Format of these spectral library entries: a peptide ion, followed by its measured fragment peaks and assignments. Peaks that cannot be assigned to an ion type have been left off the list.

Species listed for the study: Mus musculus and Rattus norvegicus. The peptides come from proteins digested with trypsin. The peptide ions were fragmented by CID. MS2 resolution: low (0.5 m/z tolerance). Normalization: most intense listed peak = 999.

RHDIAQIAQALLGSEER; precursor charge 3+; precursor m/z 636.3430
417.8	93	b7^2+
433.2	44	y3
453.4	85	b8^2+
517.4	181	b9^2+
520.3	155	y4
553.0	999	b10^2+
559.3	61	y5-18
577.3	788	y5
578.3	129	y5 isotope
609.5	991	b11^2+
666.1	876	b12^2+
690.3	286	y6
691.4	78	y6 isotope
694.6	308	b13^2+
721.5	60	b6
738.0	51	b14^2+
802.7	90	b15^2+
803.5	113	y7
804.4	51	y7 isotope
834.5	31	b7
874.5	70	y8
905.5	32	b8
1002.7	45	y9
Confidence: 99%